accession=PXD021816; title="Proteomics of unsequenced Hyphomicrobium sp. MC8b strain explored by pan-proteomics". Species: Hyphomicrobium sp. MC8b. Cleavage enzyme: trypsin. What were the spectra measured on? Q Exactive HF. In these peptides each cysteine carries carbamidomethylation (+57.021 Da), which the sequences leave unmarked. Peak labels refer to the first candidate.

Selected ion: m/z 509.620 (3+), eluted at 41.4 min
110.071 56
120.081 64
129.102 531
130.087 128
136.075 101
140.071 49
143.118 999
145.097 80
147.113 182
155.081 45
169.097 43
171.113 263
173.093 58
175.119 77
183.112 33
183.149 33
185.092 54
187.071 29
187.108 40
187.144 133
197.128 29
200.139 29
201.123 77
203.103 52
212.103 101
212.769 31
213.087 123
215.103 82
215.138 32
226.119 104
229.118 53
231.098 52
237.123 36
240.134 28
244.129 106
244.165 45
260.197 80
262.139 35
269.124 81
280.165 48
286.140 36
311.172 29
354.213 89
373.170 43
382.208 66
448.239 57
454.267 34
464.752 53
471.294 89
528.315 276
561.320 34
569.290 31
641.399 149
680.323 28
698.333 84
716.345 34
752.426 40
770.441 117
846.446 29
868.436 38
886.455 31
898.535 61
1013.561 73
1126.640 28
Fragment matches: y1-H2O = 129.102, y1-NH3 = 130.087, a2 = 143.118, y1 = 147.113, int. GP = 155.081, b2 = 171.113, int. TL-CO = 187.144, int. TL-H2O = 197.128, int. VE-CO = 201.123, int. ET-CO = 203.103, int. PN = 212.103, int. ET-H2O = 213.087, int. TL = 215.138, int. VE = 229.118, int. ET = 231.098, int. DK = 244.129, y2 = 260.197, int. GPN = 269.124, int. DKQ[Deamidated] = 373.170, int. IGPN = 382.208, y4-NH3 = 454.267, y4 = 471.294, y5 = 528.315, y6 = 641.399, y7 = 770.441, b8-H2O = 868.436, b8 = 886.455, y8 = 898.535, y9 = 1013.561, y10 = 1126.640
Likeliest peptide: AVETLDKQ[Deamidated]IGPNIK, 70% / AVETLDKQ[Deamidated]IGPNLK, 30%
The I/L forms fit the peaks equally well.